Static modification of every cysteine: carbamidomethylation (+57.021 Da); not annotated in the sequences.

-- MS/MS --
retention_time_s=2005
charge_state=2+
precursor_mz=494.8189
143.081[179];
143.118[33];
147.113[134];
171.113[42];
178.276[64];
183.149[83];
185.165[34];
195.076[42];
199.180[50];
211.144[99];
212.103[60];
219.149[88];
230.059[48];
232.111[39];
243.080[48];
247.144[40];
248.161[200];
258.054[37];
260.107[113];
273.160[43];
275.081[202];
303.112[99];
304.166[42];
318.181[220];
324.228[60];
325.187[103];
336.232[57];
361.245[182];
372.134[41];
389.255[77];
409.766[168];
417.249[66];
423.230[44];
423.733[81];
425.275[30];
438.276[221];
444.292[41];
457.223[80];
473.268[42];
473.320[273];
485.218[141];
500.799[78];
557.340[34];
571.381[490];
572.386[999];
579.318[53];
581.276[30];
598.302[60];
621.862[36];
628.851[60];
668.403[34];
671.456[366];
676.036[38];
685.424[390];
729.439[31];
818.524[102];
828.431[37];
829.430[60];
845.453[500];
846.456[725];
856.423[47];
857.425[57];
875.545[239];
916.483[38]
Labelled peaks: 143.118 a2 | 147.113 y1 | 171.113 b2 | 304.166 int. GFV | 318.181 b3 | 336.232 y6++ | 389.255 a4 | 409.766 y7++ | 417.249 b4 | 438.276 y8++ | 473.320 y4 | 572.386 y5 | 671.456 y6 | 729.439 b7 | 818.524 y7 | 875.545 y8
Top candidate: LGFVVGRLK (99%)
Modifications: none
Formula: C47H81N13O10
Calculated mass: 987.6229 Da
Mass error: +0.3 ppm
Taxon: Homo sapiens

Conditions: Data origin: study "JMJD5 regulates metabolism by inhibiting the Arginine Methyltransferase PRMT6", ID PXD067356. The study covers Homo sapiens and Mus musculus. The sample: genotype: JMJD5 catalytically dead mutant. Protein cleavage by trypsin. Fragmentation: HCD; instrument: Orbitrap Fusion Lumos.